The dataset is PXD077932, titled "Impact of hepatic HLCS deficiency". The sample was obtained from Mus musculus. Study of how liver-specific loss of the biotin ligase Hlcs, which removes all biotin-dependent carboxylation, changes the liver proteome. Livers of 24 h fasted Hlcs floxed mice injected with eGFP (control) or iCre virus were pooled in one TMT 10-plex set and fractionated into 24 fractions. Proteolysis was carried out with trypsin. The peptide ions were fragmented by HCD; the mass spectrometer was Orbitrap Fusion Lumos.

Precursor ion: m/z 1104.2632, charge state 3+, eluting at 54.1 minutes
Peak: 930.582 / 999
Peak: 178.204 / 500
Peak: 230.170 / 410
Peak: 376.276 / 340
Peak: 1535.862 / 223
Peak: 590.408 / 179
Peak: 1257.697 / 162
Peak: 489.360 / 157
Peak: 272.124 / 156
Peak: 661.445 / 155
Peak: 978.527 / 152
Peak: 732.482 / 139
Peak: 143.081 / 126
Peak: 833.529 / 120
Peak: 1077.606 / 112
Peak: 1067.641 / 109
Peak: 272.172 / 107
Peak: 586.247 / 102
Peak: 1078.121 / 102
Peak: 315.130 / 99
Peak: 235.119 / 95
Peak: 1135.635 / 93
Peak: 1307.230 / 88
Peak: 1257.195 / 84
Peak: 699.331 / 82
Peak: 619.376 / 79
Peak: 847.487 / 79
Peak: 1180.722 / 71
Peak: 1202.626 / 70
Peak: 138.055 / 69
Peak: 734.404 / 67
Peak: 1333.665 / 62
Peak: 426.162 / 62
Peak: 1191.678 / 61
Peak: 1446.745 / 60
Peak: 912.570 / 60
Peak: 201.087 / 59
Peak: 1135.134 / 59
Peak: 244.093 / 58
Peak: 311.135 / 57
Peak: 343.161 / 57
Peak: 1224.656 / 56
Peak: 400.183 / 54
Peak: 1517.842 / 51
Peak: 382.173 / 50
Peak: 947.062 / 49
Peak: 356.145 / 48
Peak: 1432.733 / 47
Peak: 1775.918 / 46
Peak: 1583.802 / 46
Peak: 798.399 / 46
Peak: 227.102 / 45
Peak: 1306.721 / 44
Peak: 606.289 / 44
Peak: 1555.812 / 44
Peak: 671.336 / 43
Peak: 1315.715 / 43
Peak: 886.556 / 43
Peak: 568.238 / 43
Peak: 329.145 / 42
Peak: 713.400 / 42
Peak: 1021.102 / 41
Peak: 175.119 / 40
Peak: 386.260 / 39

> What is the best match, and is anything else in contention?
{"AAEAGADLVMLDNFK[TMT6plex]PEELHPTAATLK[TMT6plex]": "near certain, 99%"}

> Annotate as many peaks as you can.
376.276 y1, 489.360 y2, 590.408 y3, 661.445 y4, 732.482 y5, 833.529 y6, 930.582 y7, 1067.641 y8, 1180.722 y9, 1535.862 y12, 947.062 y13^2, 1135.134 y16^2, 1191.678 y17^2, 1257.195 y18^2, 1306.721 y19^2, 143.081 b2, 272.124 b3, 343.161 b4, 400.183 b5, 586.247 b7, 699.331 b8, 798.399 b9, 1775.918 b15, 912.570 y7-H2O, 1517.842 y12-H2O, 382.173 b5-H2O, 568.238 b7-H2O, 671.336 a8, 201.087 int(AE), 227.102 int(PE), 235.119 int(HP), 244.093 int(GAD), 315.130 int(AGAD), 329.145 int(AEAG), 356.145 int(PEE), 606.289 int(PEELH), 619.376 int(NFK[TMT6plex]), 713.400 int(K[TMT6plex]PEE), 734.404 int(DNFK[TMT6plex]), 230.170 whole tag, 1135.635 y16^2 M+1, 1257.697 y18^2 M+1, 1307.230 y19^2 M+1

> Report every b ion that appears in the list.
b2, b3, b4, b5, b7, b8, b9 and b15.

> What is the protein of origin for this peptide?
Nicotinate-nucleotide pyrophosphorylase [carboxylating] (Qprt, Q91X91), residues 211 to 237.